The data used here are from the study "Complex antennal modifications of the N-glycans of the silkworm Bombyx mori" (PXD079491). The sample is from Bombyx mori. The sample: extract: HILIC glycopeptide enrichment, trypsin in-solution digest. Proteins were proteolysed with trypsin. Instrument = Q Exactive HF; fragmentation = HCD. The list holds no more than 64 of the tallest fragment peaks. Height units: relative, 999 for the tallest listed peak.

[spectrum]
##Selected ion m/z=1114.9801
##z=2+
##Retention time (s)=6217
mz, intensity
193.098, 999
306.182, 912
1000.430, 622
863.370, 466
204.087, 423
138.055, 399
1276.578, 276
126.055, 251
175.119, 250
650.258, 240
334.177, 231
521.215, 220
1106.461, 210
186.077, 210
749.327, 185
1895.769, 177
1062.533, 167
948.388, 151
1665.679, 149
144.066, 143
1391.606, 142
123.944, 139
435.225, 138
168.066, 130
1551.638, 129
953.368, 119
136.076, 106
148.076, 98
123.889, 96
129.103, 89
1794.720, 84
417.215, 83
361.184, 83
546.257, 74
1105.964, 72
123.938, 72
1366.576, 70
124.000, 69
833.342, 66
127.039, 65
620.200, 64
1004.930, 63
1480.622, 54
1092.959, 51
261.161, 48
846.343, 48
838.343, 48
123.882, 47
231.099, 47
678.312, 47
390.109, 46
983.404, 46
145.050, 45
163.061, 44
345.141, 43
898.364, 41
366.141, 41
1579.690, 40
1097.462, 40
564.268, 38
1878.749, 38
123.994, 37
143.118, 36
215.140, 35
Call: (+57.02)-YLTENC(+57.02)DYLHNVEC(+57.02)GER
Assignment confidence: 80%
Could also be: something else, probability 20%
Observed mass: 2227.946 Da
Fragment assignments: 136.076 [Imm-Y], 175.119 [y(1)], 193.098 [a(1)], 215.140 [int. LT], 231.099 [int. TE], 306.182 [a(2)], 334.177 [b(2)], 345.141 [int. TEN], 361.184 [y(3)], 390.109 [int. NC(+57.02)D], 417.215 [b(3)-18], 435.225 [b(3)], 521.215 [y(4)], 546.257 [b(4)-18], 564.268 [b(4)], 650.258 [y(5)], 678.312 [b(5)], 749.327 [y(6)], 833.342 [y(13)(2+)], 838.343 [b(6)], 846.343 [y(7)-17], 863.370 [y(7)], 948.388 [y(15)(2+)], 953.368 [b(7)], 983.404 [y(8)-17], 1000.430 [y(8)], 1004.930 [y(16)(2+)], 1105.964 [parent-18(2+)], 1106.461 [parent-17(2+)], 1276.578 [y(10)], 1366.576 [b(10)], 1391.606 [y(11)], 1480.622 [b(11)], 1551.638 [y(12)], 1579.690 [b(12)], 1665.679 [y(13)], 1794.720 [y(14)], 1878.749 [y(15)-17], 1895.769 [y(15)]